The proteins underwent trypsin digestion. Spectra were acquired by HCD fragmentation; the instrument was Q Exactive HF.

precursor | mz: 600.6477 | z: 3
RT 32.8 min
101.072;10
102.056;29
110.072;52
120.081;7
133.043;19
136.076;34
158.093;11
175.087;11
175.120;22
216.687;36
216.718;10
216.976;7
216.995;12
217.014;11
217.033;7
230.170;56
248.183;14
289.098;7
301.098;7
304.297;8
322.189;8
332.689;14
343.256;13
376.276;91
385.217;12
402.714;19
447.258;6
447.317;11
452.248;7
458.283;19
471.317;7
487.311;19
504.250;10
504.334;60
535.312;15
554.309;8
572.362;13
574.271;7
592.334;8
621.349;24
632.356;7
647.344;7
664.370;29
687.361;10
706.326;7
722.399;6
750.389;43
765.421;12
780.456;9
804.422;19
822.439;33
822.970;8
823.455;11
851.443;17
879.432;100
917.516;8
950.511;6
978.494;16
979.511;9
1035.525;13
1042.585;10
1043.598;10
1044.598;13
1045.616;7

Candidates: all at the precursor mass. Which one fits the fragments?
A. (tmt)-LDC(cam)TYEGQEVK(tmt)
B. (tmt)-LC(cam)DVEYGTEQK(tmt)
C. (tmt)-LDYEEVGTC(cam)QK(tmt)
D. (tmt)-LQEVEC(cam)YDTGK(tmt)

C, that is, (tmt)-LDYEEVGTC(cam)QK(tmt). In terms of matched b and y ions, the counts are 3 for A, 3 for B, 13 for C and 3 for D.

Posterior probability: 0.99
Fragment annotation:
- 101.072: imm. Q
- 102.056: imm. E
- 133.043: imm. C(cam)
- 136.076: imm. Y
- 230.170: intact tag
- 289.098: internal-C(cam)Q
- 332.689: y3^2+
- 343.256: b1
- 376.276: y1
- 402.714: y5-H2O^2+
- 452.248: y6-H2O^2+
- 458.283: b2
- 487.311: y2-NH3
- 504.334: y2
- 621.349: b3
- 647.344: y3-NH3
- 664.370: y3
- 722.399: a4
- 750.389: b4
- 765.421: y4
- 804.422: y5-H2O
- 822.439: y5
- 851.443: a5
- 879.432: b5
- 950.511: a6
- 978.494: b6
- 1035.525: b7